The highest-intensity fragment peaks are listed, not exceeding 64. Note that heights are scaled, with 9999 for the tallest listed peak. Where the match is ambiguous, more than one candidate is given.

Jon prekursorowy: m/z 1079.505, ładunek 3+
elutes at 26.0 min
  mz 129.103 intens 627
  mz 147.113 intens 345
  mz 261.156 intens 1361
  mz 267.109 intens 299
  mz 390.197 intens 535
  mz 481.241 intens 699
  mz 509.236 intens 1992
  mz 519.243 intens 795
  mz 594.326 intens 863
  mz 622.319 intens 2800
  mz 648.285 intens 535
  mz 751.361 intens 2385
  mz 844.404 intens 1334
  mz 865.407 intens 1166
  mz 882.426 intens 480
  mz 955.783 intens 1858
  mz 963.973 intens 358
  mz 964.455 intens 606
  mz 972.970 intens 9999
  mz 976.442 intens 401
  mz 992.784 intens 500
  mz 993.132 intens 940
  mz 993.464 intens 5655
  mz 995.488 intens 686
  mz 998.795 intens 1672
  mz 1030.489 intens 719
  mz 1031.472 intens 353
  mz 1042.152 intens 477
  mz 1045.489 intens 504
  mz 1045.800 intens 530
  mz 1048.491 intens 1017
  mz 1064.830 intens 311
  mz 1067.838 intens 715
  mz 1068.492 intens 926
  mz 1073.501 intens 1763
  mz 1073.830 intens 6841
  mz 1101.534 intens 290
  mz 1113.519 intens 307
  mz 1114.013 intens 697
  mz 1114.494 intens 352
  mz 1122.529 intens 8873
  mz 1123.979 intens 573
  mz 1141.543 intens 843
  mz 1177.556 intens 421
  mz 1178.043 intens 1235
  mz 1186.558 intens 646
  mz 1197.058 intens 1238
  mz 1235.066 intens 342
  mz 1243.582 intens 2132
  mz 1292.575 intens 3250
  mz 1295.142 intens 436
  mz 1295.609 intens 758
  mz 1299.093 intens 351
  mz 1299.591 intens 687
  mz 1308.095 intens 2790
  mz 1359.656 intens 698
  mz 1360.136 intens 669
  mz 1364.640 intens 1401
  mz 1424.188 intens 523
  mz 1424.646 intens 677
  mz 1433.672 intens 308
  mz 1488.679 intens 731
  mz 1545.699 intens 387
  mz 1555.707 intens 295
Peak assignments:
972.97,y17++
1122.53,y20++
1073.83,prec-NH3+++
993.46,b8
1292.58,b11
622.32,b5
1308.10,y23++
751.36,b6
1243.58,y22++
509.24,b4
955.78,y25+++
1073.50,prec-H2O+++
998.80,y26+++
1364.64,y24++
261.16,y2
844.40,y7
1197.06,b21++
1178.04,y21-NH3++
865.41,b7
1048.49,b18++
594.33,a5
1141.54,y10
519.24,y4
1488.68,b26++
1030.49,y18++
481.24,a4
1359.66,b24++
1114.01,y20-NH3++
1299.59,y23-NH3++
1424.65,y25-NH3++
1186.56,y21++
129.10,y1-H2O
964.46,y17-NH3++
390.20,y3
648.29,y5
1177.56,b10
976.44,b8-NH3
1545.70,b27++
963.97,y17-H2O++
1299.09,y23-H2O++
147.11,y1
1235.07,y22-NH3++
1113.52,y20-H2O++
267.11,internal-EH
Candidate: LEEHLENQPSDPTNTYARPAEPVEEENK
Probability: 0.99
Modified residues: none
Intensity explained: 87%
Measured neutral mass: 3235.493 Da
Residues the ladder does not order: L1-E2, P9-S10, P12-R18, P19-E21, P22-V23

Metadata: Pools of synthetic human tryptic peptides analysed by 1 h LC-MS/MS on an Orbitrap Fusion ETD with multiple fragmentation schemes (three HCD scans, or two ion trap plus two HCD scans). Sample details: run type: standard. The fragmentation method was HCD. These are synthetic peptides, not a digest.